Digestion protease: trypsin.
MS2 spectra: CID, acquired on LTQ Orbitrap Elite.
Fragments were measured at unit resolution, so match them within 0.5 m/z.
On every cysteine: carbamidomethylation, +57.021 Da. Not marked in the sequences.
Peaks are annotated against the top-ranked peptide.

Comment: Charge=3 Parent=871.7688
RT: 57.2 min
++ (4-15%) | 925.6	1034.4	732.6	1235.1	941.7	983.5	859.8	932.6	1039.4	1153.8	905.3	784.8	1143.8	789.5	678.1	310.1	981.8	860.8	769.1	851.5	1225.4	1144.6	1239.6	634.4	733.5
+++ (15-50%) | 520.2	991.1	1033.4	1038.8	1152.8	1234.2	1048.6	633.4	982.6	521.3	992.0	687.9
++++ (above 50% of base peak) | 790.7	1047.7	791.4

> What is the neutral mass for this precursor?
2612.285 Da, the result of (m/z minus 1.00728) times 3.

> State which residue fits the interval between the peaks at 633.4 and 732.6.
The gap equals 99.2 and corresponds to valine (V), which has a residue mass of 99.1.

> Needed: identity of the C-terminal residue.
K, lysine.

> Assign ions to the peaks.
y2 +YK	310.1
y4 +PL	520.2
y5 +L	633.4
y6 +V	732.6
y8 +LH	982.6
y10 +EQ	1239.6
y11++ +D	678.1
b8	905.3
b9 +K	1033.4
b12++ +PED	687.9
b16++	941.7
b17++ +V	991.1
b18++ +L	1047.7
b20++ +PL	1152.8
b21++ +Y	1234.2
y7-H2O	851.5
b16-H2O++	932.6
y20+++ or y13++	790.7
y4 13C	521.3
y5 13C	634.4
y8 13C	983.5
b9 13C	1034.4

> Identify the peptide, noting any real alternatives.
EDNREFGGKPEDEQLHVLPLYK
P(correct): 99%

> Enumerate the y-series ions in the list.
y2, y4, y5, y6, y8, y10 and y11.

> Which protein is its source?
Methylcytosine dioxygenase TET2 (TET2, Q6N021), residues 1401 to 1422.